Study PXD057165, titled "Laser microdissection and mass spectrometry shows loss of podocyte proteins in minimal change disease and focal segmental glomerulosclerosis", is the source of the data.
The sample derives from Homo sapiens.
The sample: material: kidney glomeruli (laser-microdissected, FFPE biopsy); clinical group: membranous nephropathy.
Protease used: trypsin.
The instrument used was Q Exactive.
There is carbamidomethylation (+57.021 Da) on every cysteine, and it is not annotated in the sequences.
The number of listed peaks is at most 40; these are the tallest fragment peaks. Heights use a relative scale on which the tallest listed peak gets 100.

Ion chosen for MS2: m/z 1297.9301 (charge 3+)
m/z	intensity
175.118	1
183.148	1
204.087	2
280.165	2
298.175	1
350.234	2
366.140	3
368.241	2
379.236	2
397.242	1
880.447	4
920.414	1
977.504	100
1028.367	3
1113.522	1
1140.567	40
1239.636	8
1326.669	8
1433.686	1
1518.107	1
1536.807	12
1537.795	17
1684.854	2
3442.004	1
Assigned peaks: 175.118: y1 | 880.447: y8 | 977.504: y9 | 1140.567: y10 | 1239.636: y11 | 1326.669: y12 | 1536.807: y14 | 280.165: int. PSI-H2O | 298.175: int. PSI | 397.242: int. PLSV
Peptide: CVESTAYCGPPPSINNGDTTSFPLSVYPPGSTVTYR
Estimated probability: 60%
Other possibilities: none close
Observed mass: 3890.768 Da